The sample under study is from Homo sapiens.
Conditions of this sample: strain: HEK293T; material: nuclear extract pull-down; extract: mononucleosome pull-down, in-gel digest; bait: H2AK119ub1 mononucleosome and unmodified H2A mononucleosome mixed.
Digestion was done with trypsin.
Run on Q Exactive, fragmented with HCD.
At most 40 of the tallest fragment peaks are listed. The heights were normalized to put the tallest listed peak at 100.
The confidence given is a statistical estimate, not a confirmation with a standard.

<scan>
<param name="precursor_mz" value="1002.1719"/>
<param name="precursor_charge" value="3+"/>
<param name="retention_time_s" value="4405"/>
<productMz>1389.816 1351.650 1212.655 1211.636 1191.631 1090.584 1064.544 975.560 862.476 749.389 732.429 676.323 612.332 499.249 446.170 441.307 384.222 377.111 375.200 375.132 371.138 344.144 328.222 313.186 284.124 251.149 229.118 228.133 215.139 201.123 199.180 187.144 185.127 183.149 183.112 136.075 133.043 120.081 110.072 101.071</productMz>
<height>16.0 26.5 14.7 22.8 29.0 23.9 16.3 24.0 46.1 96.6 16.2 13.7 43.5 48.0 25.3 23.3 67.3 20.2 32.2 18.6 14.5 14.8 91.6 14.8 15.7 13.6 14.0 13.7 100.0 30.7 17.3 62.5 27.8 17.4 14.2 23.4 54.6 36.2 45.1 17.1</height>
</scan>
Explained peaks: y1 +R(+10) (185.127), y2 +Q (313.186), y3 +A (384.222), y4 +D (499.249), y5 +L (612.332), y6 +H (749.389), y6^2 (375.200), y7 +I (862.476), y8 +I (975.560), y9 +D (1090.584), y10 +T (1191.631), y11 +C(cam) (1351.650), b2 +TL (215.139), b3 +L (328.222), b4 +I (441.307), b11 (1211.636), a2 (187.144), LD-CO internal (201.123), LD internal (229.118), IH internal (251.149), LDD internal (344.144), DVC(cam) internal (375.132), C(cam)TD internal (377.111), imm. Q (101.071), imm. H (110.072), imm. F (120.081), imm. C(cam) (133.043)
Proposed peptide: TLLIVSHDQGFLDDVC(cam)TDIIHLDAQR(+10)
Conf.: 99%
Modifications: carbamidomethylation on C16 and a heavy SILAC label on R26
Molecular formula: C124[13C]6H208N32[15N]4O43S
Calculated mass: 3003.4999 Da
Backbone bonds with an ion: 15 of 25
Taxon: Homo sapiens
Order not shown by the fragments: T1-L2, V5-F11, L12-V15